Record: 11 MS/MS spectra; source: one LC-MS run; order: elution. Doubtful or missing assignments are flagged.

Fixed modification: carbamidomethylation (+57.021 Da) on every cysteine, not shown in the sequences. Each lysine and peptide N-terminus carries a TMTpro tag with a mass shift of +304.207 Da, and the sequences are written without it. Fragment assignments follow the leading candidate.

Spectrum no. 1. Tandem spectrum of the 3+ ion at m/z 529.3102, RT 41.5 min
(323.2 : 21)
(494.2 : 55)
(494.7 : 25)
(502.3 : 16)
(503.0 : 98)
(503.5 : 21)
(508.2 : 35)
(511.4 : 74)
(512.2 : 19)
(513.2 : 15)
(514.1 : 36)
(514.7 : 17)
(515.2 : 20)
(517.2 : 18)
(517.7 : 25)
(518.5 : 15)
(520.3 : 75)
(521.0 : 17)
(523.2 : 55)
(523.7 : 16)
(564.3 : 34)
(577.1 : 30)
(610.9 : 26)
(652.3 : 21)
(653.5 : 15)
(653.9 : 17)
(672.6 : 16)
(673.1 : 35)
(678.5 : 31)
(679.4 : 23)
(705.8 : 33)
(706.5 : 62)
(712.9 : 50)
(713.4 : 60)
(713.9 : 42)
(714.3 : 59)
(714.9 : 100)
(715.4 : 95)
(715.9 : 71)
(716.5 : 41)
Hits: no confident match

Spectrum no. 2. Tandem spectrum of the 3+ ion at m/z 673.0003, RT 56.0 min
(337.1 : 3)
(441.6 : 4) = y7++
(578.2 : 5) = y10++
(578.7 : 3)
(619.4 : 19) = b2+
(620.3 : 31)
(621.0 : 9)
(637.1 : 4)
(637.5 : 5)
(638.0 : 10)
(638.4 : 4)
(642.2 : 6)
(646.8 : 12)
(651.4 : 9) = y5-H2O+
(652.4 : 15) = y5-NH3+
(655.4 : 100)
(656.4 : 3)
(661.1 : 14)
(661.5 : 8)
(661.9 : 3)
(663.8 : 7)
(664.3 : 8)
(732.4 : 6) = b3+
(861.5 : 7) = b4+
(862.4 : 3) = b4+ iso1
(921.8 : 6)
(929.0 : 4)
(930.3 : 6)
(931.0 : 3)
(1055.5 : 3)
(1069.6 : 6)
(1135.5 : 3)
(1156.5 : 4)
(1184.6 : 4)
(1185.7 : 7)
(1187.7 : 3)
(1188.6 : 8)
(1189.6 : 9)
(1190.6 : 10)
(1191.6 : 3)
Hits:
- WQIETGDNVNNHER with an M+1 precursor | 55%

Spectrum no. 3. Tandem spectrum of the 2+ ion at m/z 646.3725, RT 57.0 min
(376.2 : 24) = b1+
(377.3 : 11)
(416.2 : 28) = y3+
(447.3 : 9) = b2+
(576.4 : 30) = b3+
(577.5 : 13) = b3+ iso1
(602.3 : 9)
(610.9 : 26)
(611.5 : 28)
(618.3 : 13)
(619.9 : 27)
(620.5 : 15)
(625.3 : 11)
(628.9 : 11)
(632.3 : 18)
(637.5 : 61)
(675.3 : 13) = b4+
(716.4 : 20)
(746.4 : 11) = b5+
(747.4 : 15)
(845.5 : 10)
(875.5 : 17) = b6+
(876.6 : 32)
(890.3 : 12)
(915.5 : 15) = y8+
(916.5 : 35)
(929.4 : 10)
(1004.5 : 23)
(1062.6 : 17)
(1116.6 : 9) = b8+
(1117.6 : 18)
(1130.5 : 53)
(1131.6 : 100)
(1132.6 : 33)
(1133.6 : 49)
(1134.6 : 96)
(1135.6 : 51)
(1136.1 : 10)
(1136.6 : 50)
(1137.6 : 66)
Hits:
- AAEVAEQLR with an M+1 precursor | 90%

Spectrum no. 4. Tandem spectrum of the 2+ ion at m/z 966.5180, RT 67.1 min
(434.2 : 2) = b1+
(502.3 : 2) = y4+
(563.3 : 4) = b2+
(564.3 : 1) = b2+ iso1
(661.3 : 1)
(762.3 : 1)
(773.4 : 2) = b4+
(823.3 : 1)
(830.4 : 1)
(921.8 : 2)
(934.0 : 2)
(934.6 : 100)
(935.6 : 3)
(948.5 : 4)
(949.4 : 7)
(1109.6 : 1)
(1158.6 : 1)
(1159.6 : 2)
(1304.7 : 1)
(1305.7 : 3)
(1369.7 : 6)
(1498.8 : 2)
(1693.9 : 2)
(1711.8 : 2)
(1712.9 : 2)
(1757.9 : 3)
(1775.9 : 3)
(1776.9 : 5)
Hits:
- EEPLGPVQQM[Oxidation]VLDR with an M+1 precursor | 65%
- EEPLGPVQQ[Deamidated]M[Oxidation]VLDR | 10%
- EEPLGPVQ[Deamidated]QM[Oxidation]VLDR | 10%
The extra dalton could be deamidation or an isotope peak.

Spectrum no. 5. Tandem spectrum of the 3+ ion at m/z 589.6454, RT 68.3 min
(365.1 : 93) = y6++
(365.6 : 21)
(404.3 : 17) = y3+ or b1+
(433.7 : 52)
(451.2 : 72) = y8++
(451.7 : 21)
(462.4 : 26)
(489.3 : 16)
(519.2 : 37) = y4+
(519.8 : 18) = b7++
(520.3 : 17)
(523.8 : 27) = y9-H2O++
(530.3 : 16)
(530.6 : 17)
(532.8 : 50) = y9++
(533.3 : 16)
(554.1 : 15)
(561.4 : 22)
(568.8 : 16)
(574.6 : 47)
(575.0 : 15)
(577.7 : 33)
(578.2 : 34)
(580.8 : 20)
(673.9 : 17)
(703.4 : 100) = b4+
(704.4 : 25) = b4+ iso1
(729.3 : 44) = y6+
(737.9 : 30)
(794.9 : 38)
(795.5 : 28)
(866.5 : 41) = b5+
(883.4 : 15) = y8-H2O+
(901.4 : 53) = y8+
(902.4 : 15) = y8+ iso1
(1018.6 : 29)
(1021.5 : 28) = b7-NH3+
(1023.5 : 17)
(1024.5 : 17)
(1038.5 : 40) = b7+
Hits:
- VADLYN[Deamidated]GPIDQTR | 75%

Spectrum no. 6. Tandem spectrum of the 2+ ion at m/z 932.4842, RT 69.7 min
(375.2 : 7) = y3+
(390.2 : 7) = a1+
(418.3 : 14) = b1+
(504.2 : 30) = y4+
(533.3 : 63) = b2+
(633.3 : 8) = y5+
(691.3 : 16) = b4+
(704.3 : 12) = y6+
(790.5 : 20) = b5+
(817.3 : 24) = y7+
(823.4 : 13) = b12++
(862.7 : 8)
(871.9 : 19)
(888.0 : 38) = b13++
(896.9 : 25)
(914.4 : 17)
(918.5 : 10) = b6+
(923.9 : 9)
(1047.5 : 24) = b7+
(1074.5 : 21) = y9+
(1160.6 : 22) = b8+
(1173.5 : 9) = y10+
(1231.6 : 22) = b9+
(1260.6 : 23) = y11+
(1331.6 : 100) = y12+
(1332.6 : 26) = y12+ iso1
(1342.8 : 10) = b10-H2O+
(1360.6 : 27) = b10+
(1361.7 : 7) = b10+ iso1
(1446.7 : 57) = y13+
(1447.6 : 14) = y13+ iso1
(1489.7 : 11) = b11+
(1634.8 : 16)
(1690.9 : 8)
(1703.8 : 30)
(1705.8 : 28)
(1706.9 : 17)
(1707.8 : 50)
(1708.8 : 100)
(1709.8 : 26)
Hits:
- IDASVQELAEEREA | 99%

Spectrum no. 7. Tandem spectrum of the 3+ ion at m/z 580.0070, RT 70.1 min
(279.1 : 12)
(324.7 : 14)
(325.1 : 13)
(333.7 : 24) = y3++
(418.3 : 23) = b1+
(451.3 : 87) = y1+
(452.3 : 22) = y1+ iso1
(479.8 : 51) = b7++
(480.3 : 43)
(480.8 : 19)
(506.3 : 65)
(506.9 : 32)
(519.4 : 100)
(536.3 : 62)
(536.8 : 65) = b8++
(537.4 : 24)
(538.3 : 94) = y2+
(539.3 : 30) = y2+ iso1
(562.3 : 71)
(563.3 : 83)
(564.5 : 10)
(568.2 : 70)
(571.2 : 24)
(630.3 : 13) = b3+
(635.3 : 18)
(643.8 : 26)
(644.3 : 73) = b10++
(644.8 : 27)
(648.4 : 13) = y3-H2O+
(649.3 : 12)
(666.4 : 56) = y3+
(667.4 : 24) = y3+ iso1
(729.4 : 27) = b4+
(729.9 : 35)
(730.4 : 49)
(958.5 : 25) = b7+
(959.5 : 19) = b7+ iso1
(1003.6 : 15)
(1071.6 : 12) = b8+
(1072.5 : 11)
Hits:
- IPDVGDGLQSK with an M+1 precursor | 99%

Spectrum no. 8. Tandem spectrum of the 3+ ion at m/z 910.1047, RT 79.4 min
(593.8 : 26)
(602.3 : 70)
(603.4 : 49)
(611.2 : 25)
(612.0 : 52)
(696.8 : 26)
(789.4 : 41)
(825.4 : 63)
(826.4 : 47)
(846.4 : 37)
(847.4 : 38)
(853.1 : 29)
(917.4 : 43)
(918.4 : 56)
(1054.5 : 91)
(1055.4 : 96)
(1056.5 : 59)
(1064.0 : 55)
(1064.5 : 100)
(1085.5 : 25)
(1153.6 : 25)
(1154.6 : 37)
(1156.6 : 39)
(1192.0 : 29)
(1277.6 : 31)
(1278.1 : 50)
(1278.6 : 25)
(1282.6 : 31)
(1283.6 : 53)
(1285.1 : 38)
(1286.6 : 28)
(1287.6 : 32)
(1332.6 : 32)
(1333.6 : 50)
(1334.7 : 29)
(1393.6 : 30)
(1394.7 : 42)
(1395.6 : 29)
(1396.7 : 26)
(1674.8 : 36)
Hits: no peptide assigned

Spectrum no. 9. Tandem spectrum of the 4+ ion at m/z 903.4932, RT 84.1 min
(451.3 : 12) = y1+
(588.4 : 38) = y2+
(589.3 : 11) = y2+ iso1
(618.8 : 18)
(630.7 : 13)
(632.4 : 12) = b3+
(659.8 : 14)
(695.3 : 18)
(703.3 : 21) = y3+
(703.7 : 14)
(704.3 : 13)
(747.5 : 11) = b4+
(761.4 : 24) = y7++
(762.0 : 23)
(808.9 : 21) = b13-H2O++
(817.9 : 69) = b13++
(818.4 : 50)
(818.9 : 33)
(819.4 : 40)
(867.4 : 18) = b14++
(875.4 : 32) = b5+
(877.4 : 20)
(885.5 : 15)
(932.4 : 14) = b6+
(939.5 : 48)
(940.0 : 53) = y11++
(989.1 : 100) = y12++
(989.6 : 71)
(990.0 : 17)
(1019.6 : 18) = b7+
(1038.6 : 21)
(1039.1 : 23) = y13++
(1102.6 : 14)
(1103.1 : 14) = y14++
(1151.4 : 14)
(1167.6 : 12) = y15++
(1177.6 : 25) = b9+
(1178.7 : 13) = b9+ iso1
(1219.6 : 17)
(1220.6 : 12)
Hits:
- VLDDQGSGTTEQVVAGIDWVTKN[Deamidated]HK | 98%

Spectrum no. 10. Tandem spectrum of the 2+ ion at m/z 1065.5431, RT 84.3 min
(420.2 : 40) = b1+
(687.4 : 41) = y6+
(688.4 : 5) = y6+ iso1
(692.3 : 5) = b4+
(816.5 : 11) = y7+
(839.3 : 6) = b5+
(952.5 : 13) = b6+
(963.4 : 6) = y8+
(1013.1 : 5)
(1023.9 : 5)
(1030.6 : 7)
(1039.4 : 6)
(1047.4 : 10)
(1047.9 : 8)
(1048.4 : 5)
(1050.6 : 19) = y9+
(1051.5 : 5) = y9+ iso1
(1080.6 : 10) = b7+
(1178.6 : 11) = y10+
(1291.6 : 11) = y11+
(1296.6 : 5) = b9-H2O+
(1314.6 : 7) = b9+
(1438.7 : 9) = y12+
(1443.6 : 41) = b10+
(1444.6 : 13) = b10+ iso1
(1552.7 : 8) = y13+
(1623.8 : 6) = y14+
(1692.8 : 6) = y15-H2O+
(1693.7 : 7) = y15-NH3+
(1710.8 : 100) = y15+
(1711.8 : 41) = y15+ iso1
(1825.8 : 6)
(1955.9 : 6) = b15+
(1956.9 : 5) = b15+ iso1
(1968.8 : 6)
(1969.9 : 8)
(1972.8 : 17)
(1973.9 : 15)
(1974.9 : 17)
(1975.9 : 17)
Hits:
- N[Deamidated]SANFLQSFEPSSIQR | 99%

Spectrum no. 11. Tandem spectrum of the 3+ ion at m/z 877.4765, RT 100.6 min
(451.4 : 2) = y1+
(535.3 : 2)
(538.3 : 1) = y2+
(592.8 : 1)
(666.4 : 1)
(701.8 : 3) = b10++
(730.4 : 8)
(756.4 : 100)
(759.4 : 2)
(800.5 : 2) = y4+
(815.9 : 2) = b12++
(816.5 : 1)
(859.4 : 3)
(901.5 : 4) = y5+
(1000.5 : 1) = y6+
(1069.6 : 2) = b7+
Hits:
- NAPQQLIDFADLVTDM[Oxidation]SK | 90%

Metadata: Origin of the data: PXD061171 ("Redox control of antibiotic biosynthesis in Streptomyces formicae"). The biological material was derived from Streptomyces formicae. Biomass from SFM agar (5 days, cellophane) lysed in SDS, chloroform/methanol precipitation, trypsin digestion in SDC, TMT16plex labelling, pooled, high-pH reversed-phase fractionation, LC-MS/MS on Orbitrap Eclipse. Sample details: material: whole-cell biomass; medium: SFM agar; time: 5 days growth. Protease used: trypsin. Instrument: Orbitrap Eclipse, CID. Fragment masses are of low resolution, good to about 0.5 m/z.